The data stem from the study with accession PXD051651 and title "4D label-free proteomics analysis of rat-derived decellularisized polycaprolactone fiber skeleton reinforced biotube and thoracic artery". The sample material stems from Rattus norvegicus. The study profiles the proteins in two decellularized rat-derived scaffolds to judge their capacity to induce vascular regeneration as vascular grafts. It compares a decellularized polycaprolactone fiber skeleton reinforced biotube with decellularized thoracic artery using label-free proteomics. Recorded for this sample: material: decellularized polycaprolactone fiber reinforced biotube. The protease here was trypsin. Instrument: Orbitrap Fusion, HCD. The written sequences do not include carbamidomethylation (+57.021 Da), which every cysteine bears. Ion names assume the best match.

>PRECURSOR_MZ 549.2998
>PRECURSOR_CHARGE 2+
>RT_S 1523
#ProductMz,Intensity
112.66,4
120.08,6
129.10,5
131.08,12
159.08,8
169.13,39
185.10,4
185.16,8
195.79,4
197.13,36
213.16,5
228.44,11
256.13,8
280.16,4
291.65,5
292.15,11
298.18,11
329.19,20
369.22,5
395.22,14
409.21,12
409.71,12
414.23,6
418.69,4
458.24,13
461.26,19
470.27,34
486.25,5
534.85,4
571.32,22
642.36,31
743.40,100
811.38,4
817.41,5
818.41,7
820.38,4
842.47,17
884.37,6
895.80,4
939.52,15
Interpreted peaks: y3 +PGR = 329.19; y4 +E = 458.24; y5 +L = 571.32; y6 +A = 642.36; y7 +T = 743.40; y8 +V = 842.47; y9 +P = 939.52; y9++ = 470.27; b2 +SA = 159.08; b3 +P = 256.13; y9-H2O++ = 461.26; a2 = 131.08; internal-PV-CO = 169.13; internal-PV = 197.13; internal-PVT-H2O = 280.16; internal-PVT = 298.18
Sequence: SAPVTALEPGR
Estimated confidence: 99%
Modified residues: none
Formula: C47H80N14O16
Mass error: -2.4 ppm
Explained intensity: 72%
Backbone bonds with an ion: 7 of 10
Measured neutral mass: 1096.585 Da
Residues the ladder does not order: S1-A2, P9-R11